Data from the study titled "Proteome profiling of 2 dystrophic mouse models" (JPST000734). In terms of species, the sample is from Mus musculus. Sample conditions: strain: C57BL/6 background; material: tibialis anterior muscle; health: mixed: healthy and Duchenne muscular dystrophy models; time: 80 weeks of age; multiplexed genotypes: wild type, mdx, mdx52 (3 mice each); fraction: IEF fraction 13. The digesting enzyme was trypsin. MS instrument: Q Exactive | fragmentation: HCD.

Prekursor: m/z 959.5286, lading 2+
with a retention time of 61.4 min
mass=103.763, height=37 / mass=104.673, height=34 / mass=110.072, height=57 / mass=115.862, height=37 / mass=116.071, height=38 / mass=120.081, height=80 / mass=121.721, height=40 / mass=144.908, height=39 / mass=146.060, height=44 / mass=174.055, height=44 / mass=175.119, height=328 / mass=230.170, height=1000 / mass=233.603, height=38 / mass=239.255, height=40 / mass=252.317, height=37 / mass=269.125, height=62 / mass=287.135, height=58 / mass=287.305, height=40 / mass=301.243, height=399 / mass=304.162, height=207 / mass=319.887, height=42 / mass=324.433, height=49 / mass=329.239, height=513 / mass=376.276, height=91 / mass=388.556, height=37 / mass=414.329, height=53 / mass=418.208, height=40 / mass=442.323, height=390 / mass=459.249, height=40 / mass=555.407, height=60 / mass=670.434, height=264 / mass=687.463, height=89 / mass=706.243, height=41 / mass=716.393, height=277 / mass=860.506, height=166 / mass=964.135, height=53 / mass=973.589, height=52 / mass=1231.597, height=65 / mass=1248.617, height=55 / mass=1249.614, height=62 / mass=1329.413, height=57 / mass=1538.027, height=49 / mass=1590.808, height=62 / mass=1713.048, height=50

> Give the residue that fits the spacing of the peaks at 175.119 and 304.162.
With a residue mass of 129.043, glutamate (E) matches the gap of 129.043.

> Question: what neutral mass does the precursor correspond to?
1917.043 Da = 2 × (m/z − 1.00728).

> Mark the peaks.
175.119: y1 +R, 304.162: y2 +E, 716.393: y6, 1248.617: y10, 329.239: b1 +(tmt)-V, 442.323: b2 +L, 555.407: b3 +L, 670.434: b4 +D, 860.506: b5 +W(kyn), 973.589: b6 +I, 287.135: y2-NH3, 1231.597: y10-NH3, 301.243: a1, 414.329: a2, 418.208: internal-W(kyn)IN, 230.170: cleaved tag, 1249.614: y10 isotope

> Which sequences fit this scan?
- (tmt)-VLLDW(kyn)INDVLAEER: 90%